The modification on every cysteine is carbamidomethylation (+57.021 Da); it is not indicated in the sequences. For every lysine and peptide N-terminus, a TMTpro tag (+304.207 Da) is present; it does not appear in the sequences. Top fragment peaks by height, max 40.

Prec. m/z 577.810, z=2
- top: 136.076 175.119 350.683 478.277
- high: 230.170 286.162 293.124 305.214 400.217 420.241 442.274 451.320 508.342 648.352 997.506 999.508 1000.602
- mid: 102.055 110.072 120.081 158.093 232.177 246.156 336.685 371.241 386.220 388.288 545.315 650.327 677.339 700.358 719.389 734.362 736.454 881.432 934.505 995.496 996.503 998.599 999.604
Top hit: AEGDGFVR
Reliability: almost certain, 98%
Modifications: only the fixed ones | Intensity explained: 26%
Peaks accounted for: 175.119 is y1, 478.277 is y4, 650.327 is y6, 677.339 is b4, 734.362 is b5, 881.432 is b6, 158.093 is y1-17, 102.055 is imm(E), 120.081 is imm(F), 305.214 is intact tag

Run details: The sample was prepared from Arabidopsis thaliana. Digestion: trypsin. Acquired on Q Exactive HF with HCD.